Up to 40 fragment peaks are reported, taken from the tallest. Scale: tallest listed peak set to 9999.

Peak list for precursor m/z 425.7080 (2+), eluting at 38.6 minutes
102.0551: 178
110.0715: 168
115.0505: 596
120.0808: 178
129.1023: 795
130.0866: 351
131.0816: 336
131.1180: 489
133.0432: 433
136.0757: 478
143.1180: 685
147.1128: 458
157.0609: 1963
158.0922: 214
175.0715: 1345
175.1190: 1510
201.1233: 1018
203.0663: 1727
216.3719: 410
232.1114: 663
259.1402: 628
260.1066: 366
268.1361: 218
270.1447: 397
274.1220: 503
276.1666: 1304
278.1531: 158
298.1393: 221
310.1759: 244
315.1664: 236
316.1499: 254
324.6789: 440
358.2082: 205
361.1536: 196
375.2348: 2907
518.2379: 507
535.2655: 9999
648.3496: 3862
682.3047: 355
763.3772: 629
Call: SDIC[+57.0215]VTR
Reliability: 0.98
PTMs: carbamidomethylation on C4 | Elemental formula: C33H59N11O13S | Calculated mass: 849.4015 Da | Error: -0.0 ppm | Matched intensity: 77% | Cleavages seen: 6 of 6 | Observed mass: 849.401 Da
Labelled peaks: y1 = 175.12, y2 = 276.17, y3 = 375.23, y4 = 535.27, y4^2+ = 268.14, y5 = 648.35, y5^2+ = 324.68, y6 = 763.38, b2 = 203.07, b3 = 316.15, y1-NH3 = 158.09, y2-NH3 = 259.14, y3-NH3 = 358.21, y4-NH3 = 518.24, b3-H2O = 298.14, a2 = 175.07, internal-VT = 201.12, internal-C[+57.0215]V-CO = 232.11, internal-C[+57.0215]V = 260.11, internal-IC[+57.0215] = 274.12, internal-C[+57.0215]VT = 361.15, imm C(cam) = 133.04

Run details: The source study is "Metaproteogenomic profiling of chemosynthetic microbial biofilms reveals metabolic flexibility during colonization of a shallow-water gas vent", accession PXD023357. Recorded for this sample: organism: microbial mat metagenome (Epsilon- and Gammaproteobacteria); material: filamentous microbial biofilm; setting: shallow-water marine gas vent, about 3 m depth; extract: total protein, Laemmli buffer and urea, in-gel trypsin digest; method: label-free nanoLC-MS/MS, C18, Q Exactive HF, data-dependent acquisition. Protein digestion was performed with trypsin.